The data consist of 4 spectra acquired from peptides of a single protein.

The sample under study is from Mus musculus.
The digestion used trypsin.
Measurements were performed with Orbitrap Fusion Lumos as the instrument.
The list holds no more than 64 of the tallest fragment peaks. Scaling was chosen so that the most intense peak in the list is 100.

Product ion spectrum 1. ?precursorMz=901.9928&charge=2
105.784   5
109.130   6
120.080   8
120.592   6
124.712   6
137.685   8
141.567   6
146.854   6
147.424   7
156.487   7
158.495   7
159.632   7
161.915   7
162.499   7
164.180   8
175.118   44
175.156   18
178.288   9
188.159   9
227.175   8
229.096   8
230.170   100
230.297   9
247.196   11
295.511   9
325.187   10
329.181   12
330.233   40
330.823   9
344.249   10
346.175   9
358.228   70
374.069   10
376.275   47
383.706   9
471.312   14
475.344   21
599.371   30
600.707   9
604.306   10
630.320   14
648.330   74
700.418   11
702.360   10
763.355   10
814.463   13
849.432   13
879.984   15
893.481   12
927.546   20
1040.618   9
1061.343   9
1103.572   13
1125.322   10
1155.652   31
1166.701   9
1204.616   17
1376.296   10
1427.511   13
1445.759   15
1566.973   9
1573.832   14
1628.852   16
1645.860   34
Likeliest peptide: (tmt)-QLQTGGIIDTVTGDR
Match probability: 99%
Marked peaks:
175.12	y1
227.18	internal II
230.17	intact tag
329.18	internal TGGI
330.23	a1
358.23	b1
471.31	b2
599.37	b3
630.32	y6-H2O
648.33	y6
700.42	b4
763.36	y7
814.46	b6
893.48	precursor-NH3++
927.55	b7
1103.57	y11
1155.65	b9
1204.62	y12
1445.76	y14
1628.85	b14

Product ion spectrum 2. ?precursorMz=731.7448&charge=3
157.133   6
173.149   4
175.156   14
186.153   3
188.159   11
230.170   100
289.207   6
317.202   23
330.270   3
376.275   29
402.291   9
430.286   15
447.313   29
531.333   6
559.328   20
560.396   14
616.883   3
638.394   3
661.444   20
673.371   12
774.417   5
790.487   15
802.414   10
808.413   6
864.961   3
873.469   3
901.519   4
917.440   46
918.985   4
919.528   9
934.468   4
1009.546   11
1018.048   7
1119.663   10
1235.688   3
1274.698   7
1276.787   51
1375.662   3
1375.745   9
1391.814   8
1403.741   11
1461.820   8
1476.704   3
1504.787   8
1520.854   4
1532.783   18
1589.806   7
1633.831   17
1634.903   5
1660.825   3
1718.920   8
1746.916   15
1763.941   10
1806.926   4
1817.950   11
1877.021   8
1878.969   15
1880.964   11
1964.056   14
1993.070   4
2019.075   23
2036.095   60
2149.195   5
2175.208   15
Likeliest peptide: (tmt)-SLENEDK(tmt)EETLAK(tmt)
Match probability: 99%
Marked peaks:
230.17	intact tag
289.21	a1
317.20	b1
376.28	y1
402.29	a2
430.29	b2
447.31	y2
531.33	a3
559.33	b3
560.40	y3
661.44	y4
673.37	b4
774.42	a5
790.49	y5
802.41	b5
808.41	b10-H2O++
864.96	b11-H2O++
873.47	y11-H2O++
901.52	y6-H2O
917.44	b6
919.53	y6
1274.70	b7
1276.79	y7
1375.75	a8
1391.81	y8
1403.74	b8
1504.79	a9
1520.85	y9
1532.78	b9
1633.83	b10
1634.90	y10
1718.92	a11
1746.92	b11
1763.94	y11
1817.95	b12
1877.02	y12

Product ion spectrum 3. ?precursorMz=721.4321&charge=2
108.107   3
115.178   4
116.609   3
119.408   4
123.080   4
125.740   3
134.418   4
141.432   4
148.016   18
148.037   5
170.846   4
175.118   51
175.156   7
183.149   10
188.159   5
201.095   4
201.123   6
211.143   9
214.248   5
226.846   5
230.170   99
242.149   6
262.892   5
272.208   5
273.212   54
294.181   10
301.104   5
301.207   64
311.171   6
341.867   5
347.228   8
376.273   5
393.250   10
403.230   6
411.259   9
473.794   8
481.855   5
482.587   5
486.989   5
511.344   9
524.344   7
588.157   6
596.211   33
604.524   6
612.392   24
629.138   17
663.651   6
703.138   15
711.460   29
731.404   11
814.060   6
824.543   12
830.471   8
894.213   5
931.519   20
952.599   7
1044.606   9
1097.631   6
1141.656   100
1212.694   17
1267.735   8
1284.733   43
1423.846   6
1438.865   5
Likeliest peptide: (tmt)-APLTVLQSIDR
Match probability: 99%
Marked peaks:
175.12	y1
183.15	internal PL-CO
201.12	internal TV
211.14	internal PL
230.17	intact tag
242.15	internal LQ
273.21	a1
301.21	b1
403.23	y3
411.26	internal PLTV
511.34	b3
524.34	internal PLTVL
612.39	b4
711.46	b5
731.40	y6
824.54	b6
830.47	y7
931.52	y8
952.60	b7
1044.61	y9
1141.66	y10
1267.74	b10

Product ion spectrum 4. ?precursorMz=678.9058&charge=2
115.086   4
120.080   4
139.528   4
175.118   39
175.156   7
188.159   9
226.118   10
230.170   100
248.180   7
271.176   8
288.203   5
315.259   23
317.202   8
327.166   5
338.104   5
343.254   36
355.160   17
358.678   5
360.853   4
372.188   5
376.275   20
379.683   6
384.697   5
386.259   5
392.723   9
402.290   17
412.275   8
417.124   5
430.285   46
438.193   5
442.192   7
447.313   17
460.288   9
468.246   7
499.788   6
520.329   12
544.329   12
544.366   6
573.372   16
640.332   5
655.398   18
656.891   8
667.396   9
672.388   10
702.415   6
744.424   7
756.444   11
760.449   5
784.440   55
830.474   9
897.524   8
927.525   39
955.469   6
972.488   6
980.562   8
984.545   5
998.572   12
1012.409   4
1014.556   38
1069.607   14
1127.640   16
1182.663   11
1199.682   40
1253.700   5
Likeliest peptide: (tmt)-LSPQELTALR
Match probability: 99%
Marked peaks:
175.12	y1
226.12	internal PQ
230.17	intact tag
271.18	y2-NH3
288.20	y2
315.26	a1
343.25	b1
355.16	internal PQE
402.29	a2
412.28	b2-H2O
430.29	b2
442.19	internal SPQE
460.29	y4
468.25	internal PQEL
573.37	y5
640.33	internal PQELTA
655.40	b4
702.42	y6
756.44	a5
784.44	b5
830.47	y7
897.52	b6
927.53	y8
980.56	b7-H2O
998.57	b7
1014.56	y9
1069.61	b8

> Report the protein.
Microtubule-actin cross-linking factor 1, isoforms 1/2/3/4 (Macf1, Q9QXZ0).